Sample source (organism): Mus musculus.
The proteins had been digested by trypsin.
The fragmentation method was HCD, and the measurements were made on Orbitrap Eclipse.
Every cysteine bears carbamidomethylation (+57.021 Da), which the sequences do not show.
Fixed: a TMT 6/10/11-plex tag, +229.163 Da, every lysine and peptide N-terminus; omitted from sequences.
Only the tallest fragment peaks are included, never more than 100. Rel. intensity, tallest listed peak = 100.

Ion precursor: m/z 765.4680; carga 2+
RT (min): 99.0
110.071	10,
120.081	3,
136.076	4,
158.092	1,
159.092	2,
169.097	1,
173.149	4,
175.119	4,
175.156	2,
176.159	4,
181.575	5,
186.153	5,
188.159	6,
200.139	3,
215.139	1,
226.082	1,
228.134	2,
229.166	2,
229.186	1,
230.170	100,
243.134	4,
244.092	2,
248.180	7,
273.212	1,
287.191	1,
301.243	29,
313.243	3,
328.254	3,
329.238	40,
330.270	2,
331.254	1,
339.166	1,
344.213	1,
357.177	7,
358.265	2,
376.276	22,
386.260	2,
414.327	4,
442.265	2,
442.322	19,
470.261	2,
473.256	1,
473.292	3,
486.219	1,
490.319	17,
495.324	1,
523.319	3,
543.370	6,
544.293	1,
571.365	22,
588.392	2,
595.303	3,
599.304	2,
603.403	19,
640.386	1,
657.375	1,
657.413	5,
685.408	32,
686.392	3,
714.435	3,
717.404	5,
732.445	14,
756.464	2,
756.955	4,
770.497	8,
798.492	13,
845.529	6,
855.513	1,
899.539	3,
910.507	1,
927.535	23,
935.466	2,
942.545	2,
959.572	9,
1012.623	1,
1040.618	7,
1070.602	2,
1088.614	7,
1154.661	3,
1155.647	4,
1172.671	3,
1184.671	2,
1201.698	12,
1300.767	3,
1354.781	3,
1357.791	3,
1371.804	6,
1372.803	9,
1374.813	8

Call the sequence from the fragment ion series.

The precursor is at m/z 765.4680, its charge is 2+, and its neutral mass is 1528.921 Da.

The y ladder begins at 19.018 (water plus a proton) and is read from the C-terminus:
y1 376.276: +357.258 = K(+229.16)
y2 490.319: +114.043 = N
y3 603.403: +113.084 = L/I
y4 732.445: +129.042 = E
y5 845.529: +113.084 = L/I
y6 959.572: +114.043 = N
y7 1088.614: +129.042 = E
y8 1201.698: +113.084 = L/I
From the end of the y ladder to the whole peptide (MH+): 328.23 = V with the terminal +229.16

Stepping through the b ions from the N-terminus, beginning from a proton (1.007):
b1 329.238: +328.231 = V with the terminal +229.16
b2 442.322: +113.084 = L/I
b3 571.365: +129.043 = E
b4 685.408: +114.043 = N
b5 798.492: +113.084 = L/I
b6 927.535: +129.043 = E
b7 1040.618: +113.083 = L/I
b8 1154.661: +114.043 = N
From the last b ion to the whole peptide (MH+ - H2O): 357.26 = K(+229.16)

The peptide in the match is VLENIELNK, at 1528.923 Da by calculation. The mass differences alone cannot distinguish L from I.

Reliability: 99%
Marked peaks: int NI-CO (200.139), int LE-CO (215.139), int EN-H2O (226.082), int NI (228.134), intact tag (230.170), int LE (243.134), int EN (244.092), a_1 (301.243), b_1 (329.238), int LEN-H2O (339.166), int LEN (357.177), y_1-H2O (358.265), y_1 (376.276), a_2 (414.327), b_2 (442.322), int LENI (470.261), y_2-NH3 (473.292), int ENIE (486.219), y_2 (490.319), a_3 (543.370), b_3 (571.365), y_3 (603.403), a_4 (657.413), b_4 (685.408), y_4-H2O (714.435), y_4 (732.445), p-H2O 2+ (756.464), p-NH3 2+ (756.955), a_5 (770.497), b_5 (798.492), y_5 (845.529), a_6 (899.539), b_6-NH3 (910.507), b_6 (927.535), y_6-NH3 (942.545), y_6 (959.572), a_7 (1012.623), b_7 (1040.618), y_7-H2O (1070.602), y_7 (1088.614), b_8 (1154.661), y_8-NH3 (1184.671), y_8 (1201.698)